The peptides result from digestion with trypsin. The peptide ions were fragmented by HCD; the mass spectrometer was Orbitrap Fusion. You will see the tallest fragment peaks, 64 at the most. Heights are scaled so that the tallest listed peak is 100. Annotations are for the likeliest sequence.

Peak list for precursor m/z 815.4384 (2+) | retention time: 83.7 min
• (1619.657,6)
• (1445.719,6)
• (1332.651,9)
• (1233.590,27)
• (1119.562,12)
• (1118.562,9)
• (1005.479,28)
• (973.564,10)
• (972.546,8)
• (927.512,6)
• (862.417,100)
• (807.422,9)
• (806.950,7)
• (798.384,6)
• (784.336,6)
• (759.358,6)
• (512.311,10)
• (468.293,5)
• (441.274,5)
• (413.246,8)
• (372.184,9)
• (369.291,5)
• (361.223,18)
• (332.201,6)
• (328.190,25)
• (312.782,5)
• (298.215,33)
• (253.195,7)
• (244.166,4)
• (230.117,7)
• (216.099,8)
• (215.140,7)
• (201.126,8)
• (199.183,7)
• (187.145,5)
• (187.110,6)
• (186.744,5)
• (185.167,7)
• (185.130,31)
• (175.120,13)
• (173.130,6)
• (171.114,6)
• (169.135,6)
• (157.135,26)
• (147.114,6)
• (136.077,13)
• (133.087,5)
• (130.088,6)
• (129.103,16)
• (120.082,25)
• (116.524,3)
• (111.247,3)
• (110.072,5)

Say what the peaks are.
a2 at 157.135, y1 at 175.120, b2 at 185.130, internal-SV at 187.110, b3 at 298.215, internal-LVD at 328.190, y3 at 361.223, internal-ILVD at 441.274, b5 at 512.311, y8 at 862.417, y9 at 1005.479, y10 at 1118.562, y11 at 1233.590, y12 at 1332.651

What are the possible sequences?
AILVDLE(+14.02)PGTMDSVR
Est. probability: 90%

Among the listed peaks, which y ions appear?
y1, y3, y8, y9, y10, y11 and y12.